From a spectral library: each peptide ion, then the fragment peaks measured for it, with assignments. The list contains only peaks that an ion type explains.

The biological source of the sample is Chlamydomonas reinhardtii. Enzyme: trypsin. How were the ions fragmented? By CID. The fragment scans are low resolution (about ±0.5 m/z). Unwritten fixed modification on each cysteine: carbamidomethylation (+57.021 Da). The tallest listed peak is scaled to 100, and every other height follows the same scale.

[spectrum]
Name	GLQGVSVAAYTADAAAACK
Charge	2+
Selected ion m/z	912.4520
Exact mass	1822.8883
           m/z    intensidade     atribuição
        378.26             13             y3
        449.20             21             y4
        455.27             12             b5
        520.23             11             y5
        524.28             11         b6-H2O
        591.23             12             y6
        623.29             19         b7-H2O
        641.32             12             b7
        694.39             15         b8-H2O
        706.28             31             y7
        707.37              9         y7 13C
        712.40             18             b8
        765.39             20         b9-H2O
        777.35             39             y8
        778.39              9         y8 13C
        783.40             29             b9
        784.49             10         b9 13C
        827.67             12          y17^2
        878.42             56             y9
        879.44             29         y9 13C
        903.50              8   parent-H2O^2
        928.58             10        b10-H2O
        929.51             10        b10-NH3
        946.51             21            b10
        947.54              8        b10 13C
       1041.46             79            y10
       1042.46             43        y10 13C
       1047.59             17            b11
       1048.53              8        b11 13C
       1100.59             11        b12-H2O
       1112.55             71            y11
       1113.51             45        y11 13C
       1118.71             10            b12
       1183.56            100            y12
       1184.53             65        y12 13C
       1282.68             19            y13
       1283.66             12        y13 13C
       1304.65             10            b14
       1357.77             10        b15-H2O
       1358.76              8    b15-H2O 13C
       1369.67             65            y14
       1370.65             46        y14 13C
       1375.73             30            b15
       1376.74             16        b15 13C
       1428.67              7        b16-H2O
       1446.79             20            b16
       1447.75             11        b16 13C
       1517.78             11            b17
       1677.80              8            b18
Certainty: 99%